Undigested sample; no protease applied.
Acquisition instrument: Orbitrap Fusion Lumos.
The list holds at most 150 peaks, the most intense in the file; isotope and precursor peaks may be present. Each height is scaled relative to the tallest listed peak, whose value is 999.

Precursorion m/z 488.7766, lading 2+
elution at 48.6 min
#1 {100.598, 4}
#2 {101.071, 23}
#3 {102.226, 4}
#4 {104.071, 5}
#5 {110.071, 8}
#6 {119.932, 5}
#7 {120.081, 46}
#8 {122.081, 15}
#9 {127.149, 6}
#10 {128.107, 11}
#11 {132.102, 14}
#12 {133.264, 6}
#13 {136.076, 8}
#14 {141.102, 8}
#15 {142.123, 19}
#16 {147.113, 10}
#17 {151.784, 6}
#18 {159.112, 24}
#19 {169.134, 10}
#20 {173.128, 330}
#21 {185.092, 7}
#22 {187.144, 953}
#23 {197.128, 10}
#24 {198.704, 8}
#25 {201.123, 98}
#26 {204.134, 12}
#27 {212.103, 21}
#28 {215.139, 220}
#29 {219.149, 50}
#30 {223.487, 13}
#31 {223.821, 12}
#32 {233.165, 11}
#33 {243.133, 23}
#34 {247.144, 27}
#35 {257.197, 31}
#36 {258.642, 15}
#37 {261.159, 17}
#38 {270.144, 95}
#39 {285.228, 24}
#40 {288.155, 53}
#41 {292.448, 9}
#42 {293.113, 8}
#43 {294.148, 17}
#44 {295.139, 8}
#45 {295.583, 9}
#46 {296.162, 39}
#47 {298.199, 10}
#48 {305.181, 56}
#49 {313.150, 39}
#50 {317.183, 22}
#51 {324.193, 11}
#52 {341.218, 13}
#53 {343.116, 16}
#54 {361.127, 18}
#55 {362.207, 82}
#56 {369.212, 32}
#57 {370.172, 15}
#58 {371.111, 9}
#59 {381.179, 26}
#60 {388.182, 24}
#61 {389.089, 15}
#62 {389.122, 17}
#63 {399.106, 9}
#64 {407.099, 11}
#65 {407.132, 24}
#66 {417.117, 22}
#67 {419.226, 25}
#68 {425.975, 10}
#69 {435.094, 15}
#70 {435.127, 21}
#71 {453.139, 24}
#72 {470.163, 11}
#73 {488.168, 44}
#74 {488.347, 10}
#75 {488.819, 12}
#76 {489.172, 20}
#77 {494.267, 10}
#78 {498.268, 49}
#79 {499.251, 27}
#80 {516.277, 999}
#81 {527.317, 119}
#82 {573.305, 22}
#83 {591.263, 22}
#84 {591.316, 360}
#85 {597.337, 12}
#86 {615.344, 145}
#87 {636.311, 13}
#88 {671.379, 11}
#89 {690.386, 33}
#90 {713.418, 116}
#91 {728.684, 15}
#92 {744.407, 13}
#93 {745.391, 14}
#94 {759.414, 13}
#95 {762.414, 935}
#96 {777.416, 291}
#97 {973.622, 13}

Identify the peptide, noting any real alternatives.
TIFVPNTGK
Assignment confidence: 0.99

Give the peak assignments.
120.081 is immonium F, 147.113 is y1+, 187.144 is a2+, 197.128 is b2-H2O+, 204.134 is y2+, 212.103 is internal PN, 215.139 is b2+, 219.149 is internal FV-CO, 233.165 is internal IF-CO, 247.144 is internal FV, 258.642 is y5++, 261.159 is internal IF, 288.155 is y3-NH3+, 295.139 is internal PNT-H2O, 305.181 is y3+, 313.150 is internal PNT, 362.207 is b3+, 370.172 is internal PNTG, 419.226 is y4+, 498.268 is y5-H2O+, 499.251 is y5-NH3+, 516.277 is y5+, 597.337 is y6-H2O+, 615.344 is y6+, 744.407 is y7-H2O+, 745.391 is y7-NH3+, 762.414 is y7+

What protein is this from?
Non-selective voltage-gated ion channel VDAC3 (VDAC3, Q9Y277), residues 101 to 109.

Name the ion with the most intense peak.
m/z 516.277 = y5+; the last 5 residues (PNTGK), charge 1+.

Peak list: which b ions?
b2 and b3.

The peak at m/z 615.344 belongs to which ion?
mz=615.344; ion=y6+; description=the last 6 residues (VPNTGK), charge 1+